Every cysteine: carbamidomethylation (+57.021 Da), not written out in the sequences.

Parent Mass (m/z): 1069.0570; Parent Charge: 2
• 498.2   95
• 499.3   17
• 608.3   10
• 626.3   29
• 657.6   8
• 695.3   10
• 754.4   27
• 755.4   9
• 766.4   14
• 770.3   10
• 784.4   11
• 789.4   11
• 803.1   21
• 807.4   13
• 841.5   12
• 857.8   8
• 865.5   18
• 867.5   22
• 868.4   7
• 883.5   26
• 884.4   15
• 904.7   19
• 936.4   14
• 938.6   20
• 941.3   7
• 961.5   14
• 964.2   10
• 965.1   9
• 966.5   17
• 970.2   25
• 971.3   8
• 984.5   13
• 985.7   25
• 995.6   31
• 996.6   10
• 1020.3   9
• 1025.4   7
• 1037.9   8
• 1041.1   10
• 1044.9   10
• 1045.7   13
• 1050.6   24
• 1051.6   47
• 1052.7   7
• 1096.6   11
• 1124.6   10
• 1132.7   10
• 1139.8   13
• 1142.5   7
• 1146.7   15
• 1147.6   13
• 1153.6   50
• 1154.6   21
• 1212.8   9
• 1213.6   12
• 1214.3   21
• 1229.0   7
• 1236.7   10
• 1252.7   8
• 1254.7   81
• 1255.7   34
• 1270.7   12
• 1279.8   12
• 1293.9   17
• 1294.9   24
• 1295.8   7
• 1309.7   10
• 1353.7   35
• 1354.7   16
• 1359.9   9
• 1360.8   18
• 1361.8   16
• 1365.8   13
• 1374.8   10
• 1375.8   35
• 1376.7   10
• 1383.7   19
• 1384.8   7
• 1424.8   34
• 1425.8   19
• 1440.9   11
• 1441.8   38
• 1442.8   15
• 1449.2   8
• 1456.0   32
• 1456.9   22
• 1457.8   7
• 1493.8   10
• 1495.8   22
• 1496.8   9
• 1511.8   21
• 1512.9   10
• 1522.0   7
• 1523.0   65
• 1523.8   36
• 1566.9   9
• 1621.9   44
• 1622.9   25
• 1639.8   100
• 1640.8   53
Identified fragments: 498.2 [y4], 626.3 [y5], 754.4 [y6], 867.5 [y7], 938.6 [y8], 995.6 [y9], 1096.6 [y10], 1153.6 [y11], 1254.7 [y12], 1353.7 [y13], 1424.8 [y14], 1495.8 [y15], 1566.9 [y16], 970.2 [y22²⁺], 784.4 [b11], 883.5 [b12], 984.5 [b13], 1142.5 [b15], 1270.7 [b17], 1383.7 [b18], 1511.8 [b19], 1639.8 [b20], 695.3 [b10-H2O], 766.4 [b11-H2O], 865.5 [b12-H2O], 966.5 [b13-H2O], 1124.6 [b15-H2O], 1252.7 [b17-H2O], 1493.8 [b19-H2O], 1621.9 [b20-H2O], 499.3 [y4 isotope], 755.4 [y6 isotope], 868.4 [y7 isotope], 884.4 [b12 isotope], 996.6 [y9 isotope], 1154.6 [y11 isotope], 1255.7 [y12 isotope], 1354.7 [y13 isotope], 1384.8 [b18 isotope], 1425.8 [y14 isotope], 1496.8 [y15 isotope], 1512.9 [b19 isotope], 1640.8 [b20 isotope]
Candidate sequences:
  VVGGGGGSAAAVTGTGALQQPPER - confident
Modifications: none; Formula: C89H149N29O32; Neutral mass: 2136.099 Da; Residues the ladder does not order: G3-S8, P21-R24

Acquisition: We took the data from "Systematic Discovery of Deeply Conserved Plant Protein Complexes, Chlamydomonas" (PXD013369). The biological source of the sample is Chlamydomonas reinhardtii. Experimental condition: run type: fraction series; material: whole cells; fraction: 50. The protease used was trypsin. Note that fragmentation was by CID. Fragment tolerance: 0.5 m/z.